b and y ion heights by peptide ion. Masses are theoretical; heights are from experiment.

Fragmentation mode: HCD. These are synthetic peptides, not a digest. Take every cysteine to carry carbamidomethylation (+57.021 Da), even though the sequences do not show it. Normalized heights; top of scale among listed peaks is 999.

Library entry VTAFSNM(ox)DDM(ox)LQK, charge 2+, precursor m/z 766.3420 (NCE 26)
<pre>
mz 147.113 intensity 375 [y1]
mz 201.123 intensity 430 [b2]
mz 272.160 intensity 296 [b3]
mz 275.171 intensity 236 [y2]
mz 388.255 intensity 184 [y3]
mz 419.229 intensity 179 [b4]
mz 456.694 intensity 29 [y7 2+]
mz 506.261 intensity 59 [b5]
mz 513.715 intensity 140 [y8 2+]
mz 535.291 intensity 177 [y4]
mz 557.231 intensity 326 [y9 2+]
mz 620.304 intensity 34 [b6]
mz 630.765 intensity 749 [y10 2+]
mz 650.318 intensity 160 [y5]
mz 666.284 intensity 514 [y11 2+]
mz 716.808 intensity 267 [y12 2+]
mz 765.345 intensity 294 [y6]
mz 767.339 intensity 38 [b7]
mz 882.366 intensity 23 [b8]
mz 912.380 intensity 210 [y7]
mz 997.393 intensity 31 [b9]
mz 1026.423 intensity 406 [y8]
mz 1113.455 intensity 999 [y9]
mz 1144.429 intensity 34 [b10]
mz 1257.513 intensity 27 [b11]
mz 1260.524 intensity 330 [y10]
mz 1331.561 intensity 231 [y11]
mz 1385.571 intensity 32 [b12]
mz 1432.608 intensity 34 [y12]
</pre>

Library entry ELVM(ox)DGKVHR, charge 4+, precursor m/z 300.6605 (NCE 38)
<pre>
mz 156.593 intensity 104 [y2 2+]
mz 175.119 intensity 999 [y1]
mz 206.127 intensity 56 [y3 2+]
mz 243.134 intensity 24 [b2]
mz 270.174 intensity 46 [y4 2+]
mz 298.685 intensity 168 [y5 2+]
mz 312.178 intensity 651 [y2]
mz 356.198 intensity 88 [y6 2+]
mz 411.246 intensity 734 [y3]
mz 539.341 intensity 78 [y4]
mz 596.363 intensity 214 [y5]
mz 711.390 intensity 84 [y6]
</pre>

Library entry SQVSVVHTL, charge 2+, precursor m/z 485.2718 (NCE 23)
<pre>
mz 132.102 intensity 7 [y1]
mz 216.098 intensity 999 [b2]
mz 233.150 intensity 25 [y2]
mz 315.166 intensity 207 [b3]
mz 328.192 intensity 4 [y6 2+]
mz 369.201 intensity 7 [b7 2+]
mz 370.208 intensity 115 [y3]
mz 377.727 intensity 14 [y7 2+]
mz 402.198 intensity 30 [b4]
mz 419.725 intensity 16 [b8 2+]
mz 441.756 intensity 25 [y8 2+]
mz 469.277 intensity 95 [y4]
mz 501.267 intensity 10 [b5]
mz 568.345 intensity 65 [y5]
mz 600.335 intensity 6 [b6]
mz 655.377 intensity 491 [y6]
mz 754.446 intensity 584 [y7]
mz 838.442 intensity 3 [b8]
</pre>

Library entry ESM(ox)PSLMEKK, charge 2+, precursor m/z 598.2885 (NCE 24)
<pre>
mz 147.113 intensity 112 [y1]
mz 217.082 intensity 24 [b2]
mz 275.208 intensity 191 [y2]
mz 364.117 intensity 132 [b3]
mz 404.250 intensity 50 [y3]
mz 416.733 intensity 88 [y7 2+]
mz 490.251 intensity 312 [y8 2+]
mz 533.767 intensity 145 [y9 2+]
mz 535.291 intensity 86 [y4]
mz 648.375 intensity 28 [y5]
mz 735.407 intensity 50 [y6]
mz 832.460 intensity 999 [y7]
mz 921.369 intensity 22 [b8]
mz 979.495 intensity 55 [y8]
mz 1049.464 intensity 19 [b9]
</pre>

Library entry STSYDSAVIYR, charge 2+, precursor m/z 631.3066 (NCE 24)
<pre>
mz 175.119 intensity 130 [y1]
mz 189.087 intensity 625 [b2]
mz 276.119 intensity 105 [b3]
mz 338.182 intensity 307 [y2]
mz 439.182 intensity 71 [b4]
mz 451.266 intensity 441 [y3]
mz 493.751 intensity 58 [y8 2+]
mz 537.267 intensity 219 [y9 2+]
mz 550.335 intensity 368 [y4]
mz 554.209 intensity 132 [b5]
mz 587.791 intensity 100 [y10 2+]
mz 621.372 intensity 312 [y5]
mz 641.241 intensity 28 [b6]
mz 708.404 intensity 552 [y6]
mz 712.278 intensity 21 [b7]
mz 811.347 intensity 55 [b8]
mz 823.431 intensity 999 [y7]
mz 924.431 intensity 33 [b9]
mz 986.494 intensity 441 [y8]
mz 1073.526 intensity 706 [y9]
</pre>